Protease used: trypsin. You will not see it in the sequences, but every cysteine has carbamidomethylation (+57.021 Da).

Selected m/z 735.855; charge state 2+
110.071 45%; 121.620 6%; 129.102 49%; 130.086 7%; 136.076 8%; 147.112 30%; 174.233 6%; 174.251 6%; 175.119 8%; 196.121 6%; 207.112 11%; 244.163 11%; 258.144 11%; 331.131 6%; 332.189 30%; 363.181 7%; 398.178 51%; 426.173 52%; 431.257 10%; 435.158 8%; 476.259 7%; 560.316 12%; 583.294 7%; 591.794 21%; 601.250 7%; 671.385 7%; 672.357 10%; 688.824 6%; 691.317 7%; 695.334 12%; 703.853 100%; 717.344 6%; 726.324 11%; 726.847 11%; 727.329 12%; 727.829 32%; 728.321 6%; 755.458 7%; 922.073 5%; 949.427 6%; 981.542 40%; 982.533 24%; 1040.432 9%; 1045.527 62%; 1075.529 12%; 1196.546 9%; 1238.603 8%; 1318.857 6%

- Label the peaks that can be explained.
  147.11 y1 +K
332.19 y3 +GQ
431.26 y4 +V
1045.53 y9
591.79 y10^2+ +H
426.17 b4
1040.43 b9
129.10 y1-H2O
130.09 y1-NH3
258.14 y2-NH3
703.85 precursor-CH4SO^2+
726.85 precursor-H2O^2+
727.33 precursor-NH3^2+
110.07 H immonium

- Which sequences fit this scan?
    SSNHPEM(ox)IQVGQK: 0.99

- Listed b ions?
  b4 and b9.

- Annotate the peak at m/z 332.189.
  Peak m/z 332.189 -> y3: the last 3 residues (GQK), charge 1+.

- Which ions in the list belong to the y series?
  y1, y3, y4, y9 and y10.

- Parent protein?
  Carboxypeptidase O (CPO, Q8IVL8, Homo sapiens), residues 253 to 265.